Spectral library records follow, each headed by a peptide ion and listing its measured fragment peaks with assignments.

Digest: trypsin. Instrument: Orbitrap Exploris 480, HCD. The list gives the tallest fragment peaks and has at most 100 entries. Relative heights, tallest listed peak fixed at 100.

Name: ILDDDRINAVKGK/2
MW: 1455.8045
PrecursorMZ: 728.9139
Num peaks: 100
101.108 2 imm(K)
125.059 3
125.071 4
125.182 2
129.103 82 y1-18
130.087 4 y1-17
141.103 4
147.113 7 y1
169.134 2
186.125 11 y2-18
187.110 2 y2-17
197.131 2
199.182 20 a2
200.104 6
204.135 63 y2
227.176 10 b2
228.172 2 int. VK
303.206 3
314.221 10 y3-18
326.172 10
332.231 45 y3
342.205 2 b3
397.246 2
398.250 4
402.273 3
403.276 4
425.242 11
426.245 22
431.301 6 y4
443.288 7 y8(2+)
457.229 5 b4
478.249 5 b8(2+)
492.289 2 y9-17(2+)
497.323 3
499.276 2
499.771 3
500.803 19 y9(2+)
502.335 4 y5
513.769 11 b9(2+)
524.314 4
525.313 16
526.324 2
532.320 5
549.306 5 y10-18(2+)
558.318 15 y10(2+)
572.258 2 b5
582.336 4
599.322 3
607.314 2 y11-17(2+)
615.828 9 y11(2+)
616.343 5
627.347 2 b11(2+)
641.382 2
646.855 7 b12-18(2+)
647.357 7 b12-18(2+) iso1
655.860 23 b12(2+)
664.369 3
664.865 15
669.368 3
672.370 16 y12(2+)
711.395 3
719.908 31 precursor-18(2+)
720.407 34 precursor-17(2+)
797.472 2
800.362 3
807.402 2
813.458 2
841.442 4 b7
871.417 3
871.943 2
885.576 7 y8
899.427 4
912.505 4
913.448 6
936.447 6
955.484 8 b8
978.414 2
992.983 5
998.529 10 a9
999.550 2
1000.593 5 y9
1012.519 5
1026.526 35 b9
1084.518 2
1097.599 30 y10-18
1109.570 2
1115.645 3
1125.598 100 b10
1140.615 4
1142.626 7
1212.646 2 y11-18
1213.631 5 y11-17
1230.653 20 y11
1231.639 8
1253.692 51 b11
1310.709 3 b12
1311.731 3
1328.717 5
1343.726 5 y12
1344.757 2
ID confidence: 99%

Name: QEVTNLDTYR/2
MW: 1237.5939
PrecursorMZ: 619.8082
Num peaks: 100
101.071 12 a1
101.108 3
102.056 7 imm(E)
110.072 6
120.082 4
129.067 16
129.103 28
130.087 4
136.076 28 imm(Y)
143.119 6
147.077 6
147.114 7
167.083 5
175.120 27 y1
181.098 6
182.130 9
183.114 15
195.078 7
200.140 38
201.124 5
207.116 4
210.126 6
211.110 3
212.104 18
213.088 4
216.099 5
218.152 11
228.135 12
230.115 15 a2
235.109 4
240.100 36 b2-18
241.083 10 b2-17
258.110 30 b2
292.131 14
312.157 7
317.221 4
328.697 7
338.184 4 y2
339.169 7 b3-18
340.154 8 b3-17
357.179 6 b3
358.142 7
375.168 6
401.219 8
403.165 11
420.193 5
423.190 5
439.233 22 y3
441.201 7 b4-17
474.238 3
498.754 17
505.738 3
507.266 82
507.363 4
531.218 4
532.221 6
535.294 5
537.242 4
554.258 25 y4
556.802 7
585.273 3
588.307 3
592.315 40
598.799 5
601.798 6
602.300 14
602.792 10
610.802 63 precursor-18(2+)
611.304 67 precursor-18(2+) iso1
611.822 62
612.317 100
623.342 4
656.391 6
667.344 25 y5
691.387 31
747.366 4
764.365 5 y6-17
765.375 5
781.385 29 y6
802.413 11
807.976 4
819.442 14
839.413 6
857.424 10
865.420 9
866.412 4
882.436 60 y7
906.438 5
947.496 7
953.471 4
964.503 5
971.503 5
981.504 47 y8
982.509 47 y8 iso1
995.523 5
996.493 25
1013.523 48
1066.535 11
1084.544 4
1110.553 8 y9
ID confidence: 99%

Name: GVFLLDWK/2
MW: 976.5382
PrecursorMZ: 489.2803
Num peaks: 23
120.081 80 imm(F)
129.103 100 a2
147.114 16 y1
157.098 24 b2
157.135 10
159.093 8 imm(W)
167.397 7
185.131 10
233.167 25 int. FL-28
244.110 8
251.684 6
261.162 16 int. FL
274.117 7
304.167 11 b3
333.194 50 y2
448.221 22 y3
561.305 44 y4
567.291 23
666.367 15
674.396 34 y5
794.417 39
821.464 52 y6
865.461 22
ID confidence: 99%